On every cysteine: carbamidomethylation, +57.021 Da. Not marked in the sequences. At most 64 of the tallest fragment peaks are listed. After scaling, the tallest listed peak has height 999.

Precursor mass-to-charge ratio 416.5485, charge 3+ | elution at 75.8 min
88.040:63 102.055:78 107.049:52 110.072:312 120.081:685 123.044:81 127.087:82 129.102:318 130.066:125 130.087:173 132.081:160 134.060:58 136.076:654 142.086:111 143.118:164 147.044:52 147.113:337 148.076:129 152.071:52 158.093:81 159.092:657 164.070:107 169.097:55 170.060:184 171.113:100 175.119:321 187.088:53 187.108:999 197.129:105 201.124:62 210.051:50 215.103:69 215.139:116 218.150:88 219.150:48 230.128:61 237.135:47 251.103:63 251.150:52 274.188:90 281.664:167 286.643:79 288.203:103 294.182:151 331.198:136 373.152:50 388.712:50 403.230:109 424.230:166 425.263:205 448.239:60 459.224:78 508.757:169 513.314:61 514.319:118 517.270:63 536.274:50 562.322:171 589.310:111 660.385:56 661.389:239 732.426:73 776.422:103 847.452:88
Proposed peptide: DVWADVHHLR [very high, 99%]
Elemental formula: C56H82N18O15 | Error: +2.4 ppm | Matched intensity: 44% | Source protein: Cuticle collagen dpy-13 (dpy-13, P17657) | Observed mass: 1246.624 Da | Order taken from the database: D1-V2
Peak assignments: 175.119 = y1; 288.203 = y2; 425.263 = y3; 562.322 = y4; 281.664 = y4++; 661.389 = y5; 331.198 = y5++; 776.422 = y6; 388.712 = y6++; 847.452 = y7; 424.230 = y7++; 517.270 = y8++; 215.103 = b2; 158.093 = y1-NH3; 508.757 = y8-NH3++; 88.040 = a1; 187.108 = a2; 237.135 = VH internal; 251.150 = HL internal; 373.152 = WAD internal; 110.072 = immonium H; 159.092 = immonium W

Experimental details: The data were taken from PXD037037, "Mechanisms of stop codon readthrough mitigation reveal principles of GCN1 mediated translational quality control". Species in the dataset: Caenorhabditis elegans and Homo sapiens. Digestion protease: trypsin. Instrument used: Q Exactive HF. Fragmentation used: HCD.